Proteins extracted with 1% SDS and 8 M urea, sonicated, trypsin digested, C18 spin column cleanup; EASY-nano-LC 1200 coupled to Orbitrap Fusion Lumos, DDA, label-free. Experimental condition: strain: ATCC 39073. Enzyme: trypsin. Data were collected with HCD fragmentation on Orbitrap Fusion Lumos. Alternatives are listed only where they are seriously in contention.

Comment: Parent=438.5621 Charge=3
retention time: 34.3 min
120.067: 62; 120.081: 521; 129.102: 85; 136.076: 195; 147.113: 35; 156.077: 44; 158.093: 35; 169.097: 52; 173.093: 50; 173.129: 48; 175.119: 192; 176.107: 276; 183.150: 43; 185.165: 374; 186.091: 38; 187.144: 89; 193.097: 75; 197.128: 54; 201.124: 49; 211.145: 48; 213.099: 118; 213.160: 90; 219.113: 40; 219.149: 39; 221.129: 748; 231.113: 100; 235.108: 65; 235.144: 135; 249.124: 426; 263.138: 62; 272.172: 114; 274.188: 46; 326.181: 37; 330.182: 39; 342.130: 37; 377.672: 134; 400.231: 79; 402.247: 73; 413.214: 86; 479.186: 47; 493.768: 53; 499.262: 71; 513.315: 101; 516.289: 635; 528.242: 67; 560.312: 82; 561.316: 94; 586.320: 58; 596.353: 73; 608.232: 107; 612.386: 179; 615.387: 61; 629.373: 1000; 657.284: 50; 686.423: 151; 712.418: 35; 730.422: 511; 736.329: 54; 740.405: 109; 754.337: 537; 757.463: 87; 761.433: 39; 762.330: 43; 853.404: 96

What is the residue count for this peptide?
11 residues.

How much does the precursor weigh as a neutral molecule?
Multiplying (m/z − 1.00728) by 3 gives a neutral mass of 1312.664 Da.

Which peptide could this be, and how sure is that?
- LVTFVPEDHEK (99%)

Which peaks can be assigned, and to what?
120.08: F immonium, 129.10: y1-H2O, 147.11: y1, 185.17: a2, 213.16: b2, 342.13: internal-PED, 377.67: y6++, 413.21: y3, 479.19: internal-PEDH, 528.24: y4, 608.23: internal-PEDHE, 657.28: y5, 736.33: y6-H2O, 754.34: y6, 853.40: y7
Another precursor seems to contribute: FTINQVR [z=2] - 175.12: y1, 249.12: b2, 274.19: y2, 402.25: y3, 516.29: y4, 629.37: y5, 730.42: y6